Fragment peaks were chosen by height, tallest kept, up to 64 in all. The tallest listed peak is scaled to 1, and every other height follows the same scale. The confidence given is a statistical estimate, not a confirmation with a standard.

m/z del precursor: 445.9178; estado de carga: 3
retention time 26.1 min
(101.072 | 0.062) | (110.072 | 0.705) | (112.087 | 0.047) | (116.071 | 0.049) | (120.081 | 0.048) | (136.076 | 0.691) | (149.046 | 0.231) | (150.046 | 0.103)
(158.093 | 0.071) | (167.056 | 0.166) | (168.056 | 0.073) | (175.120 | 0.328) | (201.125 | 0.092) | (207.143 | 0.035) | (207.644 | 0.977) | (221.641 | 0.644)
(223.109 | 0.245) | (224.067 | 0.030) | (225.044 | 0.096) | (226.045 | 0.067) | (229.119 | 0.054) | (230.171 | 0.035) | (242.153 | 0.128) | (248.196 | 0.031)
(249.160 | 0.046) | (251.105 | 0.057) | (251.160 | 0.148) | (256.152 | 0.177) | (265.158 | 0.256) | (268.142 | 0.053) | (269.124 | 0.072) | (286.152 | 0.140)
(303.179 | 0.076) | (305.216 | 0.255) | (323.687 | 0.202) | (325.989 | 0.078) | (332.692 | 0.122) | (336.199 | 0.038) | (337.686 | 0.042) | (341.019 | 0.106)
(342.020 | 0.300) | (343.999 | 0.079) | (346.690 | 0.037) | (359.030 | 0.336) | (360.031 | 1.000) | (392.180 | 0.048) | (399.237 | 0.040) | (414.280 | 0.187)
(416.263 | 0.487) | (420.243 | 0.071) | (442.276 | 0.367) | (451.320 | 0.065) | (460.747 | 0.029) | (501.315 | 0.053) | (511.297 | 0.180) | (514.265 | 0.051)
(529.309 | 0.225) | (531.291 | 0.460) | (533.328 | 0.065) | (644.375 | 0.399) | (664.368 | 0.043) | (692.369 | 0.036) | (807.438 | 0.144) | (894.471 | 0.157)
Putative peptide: [TMTpro]-HSYIDLQR
Reliability: very strong
Monoisotopic mass: 1334.7267 Da; Share of listed intensity explained: 59%; Bonds covered: 7 of 7; Protein match: Family with sequence similarity 171, member A1 (Fam171a1, A2ATK9); Residues: 722-729; Organism: Mus musculus
Matched peaks:
ion	m/z
immonium H	110.072
immonium Y	136.076
b1^2	221.641
y3	416.263
y4	531.291
y5	644.375
b1	442.276
y1	175.120
b2^2	265.158
tag ion	305.216
internal-SY-28	223.109
b2	529.309
a1	414.280
b2-18	511.297
b2-18^2	256.152
y7	894.471
y6	807.438
y2-17	286.152
internal-LQ	242.153
internal-ID-28	201.125
y2	303.179
y1-17	158.093
immonium Q	101.072
internal-SY	251.105
internal-ID	229.119
a2	501.315
y4-17	514.265
internal-YID	392.180
immonium R-17	112.087
b3-18^2	337.686
y3-17	399.237
b3^2	346.690
b3	692.369
b5^2	460.747

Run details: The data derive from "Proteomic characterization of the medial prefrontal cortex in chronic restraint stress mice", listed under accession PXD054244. Organism: Mus musculus. Sample conditions: material: medial prefrontal cortex. Cleavage enzyme: trypsin. Which instrument? Orbitrap Fusion Lumos.